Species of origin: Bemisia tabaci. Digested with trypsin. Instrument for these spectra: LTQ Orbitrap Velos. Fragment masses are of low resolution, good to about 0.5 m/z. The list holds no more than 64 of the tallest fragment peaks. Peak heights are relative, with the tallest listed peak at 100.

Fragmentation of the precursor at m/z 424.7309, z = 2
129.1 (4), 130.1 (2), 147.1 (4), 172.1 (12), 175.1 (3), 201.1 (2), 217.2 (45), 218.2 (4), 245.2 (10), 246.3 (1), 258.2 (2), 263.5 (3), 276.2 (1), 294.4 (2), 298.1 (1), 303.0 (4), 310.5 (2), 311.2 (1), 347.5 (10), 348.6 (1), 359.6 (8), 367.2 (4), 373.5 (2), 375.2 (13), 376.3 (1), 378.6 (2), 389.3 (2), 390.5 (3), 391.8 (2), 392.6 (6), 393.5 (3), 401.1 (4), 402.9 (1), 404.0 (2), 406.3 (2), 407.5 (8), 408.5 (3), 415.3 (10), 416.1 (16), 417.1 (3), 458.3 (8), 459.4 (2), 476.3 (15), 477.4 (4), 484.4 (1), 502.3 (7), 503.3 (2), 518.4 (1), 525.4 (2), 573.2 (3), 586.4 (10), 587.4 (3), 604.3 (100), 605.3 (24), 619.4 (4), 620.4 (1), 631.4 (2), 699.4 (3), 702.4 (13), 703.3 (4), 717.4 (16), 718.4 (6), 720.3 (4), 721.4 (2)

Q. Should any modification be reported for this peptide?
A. No modification to report.

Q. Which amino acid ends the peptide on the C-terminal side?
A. Lysine [K].

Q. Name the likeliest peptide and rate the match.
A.
- MIKEAEK (confident, 99%)

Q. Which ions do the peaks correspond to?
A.
m/z 147.1: y1
m/z 476.3: y4
m/z 604.3: y5
m/z 717.4: y6
m/z 245.2: b2
m/z 502.3: b4
m/z 702.4: b6
m/z 129.1: y1-H2O
m/z 458.3: y4-H2O
m/z 586.4: y5-H2O
m/z 699.4: y6-H2O
m/z 217.2: a2
m/z 459.4: y4-H2O+i
m/z 477.4: y4+i
m/z 503.3: b4+i
m/z 605.3: y5+i
m/z 703.3: b6+i
m/z 718.4: y6+i

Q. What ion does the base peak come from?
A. The m/z 604.3 peak is y5, meaning the last 5 residues (KEAEK), charge 1+.

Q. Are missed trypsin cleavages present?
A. Count: 1. Location: after K3.

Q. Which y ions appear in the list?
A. y1, y4, y5 and y6.